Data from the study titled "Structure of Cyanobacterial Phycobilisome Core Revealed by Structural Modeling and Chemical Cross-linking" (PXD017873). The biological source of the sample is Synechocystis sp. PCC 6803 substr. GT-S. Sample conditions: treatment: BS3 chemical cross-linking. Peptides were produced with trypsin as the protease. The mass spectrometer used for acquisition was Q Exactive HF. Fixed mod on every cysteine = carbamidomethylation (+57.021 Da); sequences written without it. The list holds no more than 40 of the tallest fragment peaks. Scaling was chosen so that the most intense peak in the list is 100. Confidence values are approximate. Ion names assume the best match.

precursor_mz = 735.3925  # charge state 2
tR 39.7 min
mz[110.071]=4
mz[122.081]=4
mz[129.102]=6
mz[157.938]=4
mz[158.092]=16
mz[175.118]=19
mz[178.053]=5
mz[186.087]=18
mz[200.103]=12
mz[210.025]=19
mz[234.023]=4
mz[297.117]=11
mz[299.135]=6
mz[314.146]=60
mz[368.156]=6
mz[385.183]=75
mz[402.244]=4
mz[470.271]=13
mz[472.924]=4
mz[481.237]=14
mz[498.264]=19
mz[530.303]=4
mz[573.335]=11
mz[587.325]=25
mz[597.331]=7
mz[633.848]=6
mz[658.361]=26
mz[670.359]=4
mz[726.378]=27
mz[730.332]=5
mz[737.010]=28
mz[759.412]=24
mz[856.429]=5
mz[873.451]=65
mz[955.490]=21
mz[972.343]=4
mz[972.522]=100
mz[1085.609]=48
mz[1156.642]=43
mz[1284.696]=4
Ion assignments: 175.118 [y1]; 402.244 [y3]; 530.303 [y4]; 587.325 [y5]; 658.361 [y6]; 759.412 [y7]; 873.451 [y8]; 972.522 [y9]; 1085.609 [y10]; 1156.642 [y11]; 1284.696 [y12]; 186.087 [b2]; 314.146 [b3]; 385.183 [b4]; 498.264 [b5]; 597.331 [b6]; 856.429 [y8-NH3]; 955.490 [y9-NH3]; 633.848 [y12-H2O++]; 297.117 [b3-NH3]; 368.156 [b4-NH3]; 481.237 [b5-NH3]; 158.092 [a2]; 470.271 [a5]; 200.103 [int(AQ)]
Proposed sequence: NAQAIVNTAGQNIR
Confidence in the match: very high
Modifications: none
Elemental formula: C60H104N22O21
Calculated mass: 1468.7746 Da
Explained intensity: 83%
Protein: Slr1028 protein (slr1028, P73139)
Protein's organism: Synechocystis sp.
Precursor neutral mass: 1468.770 Da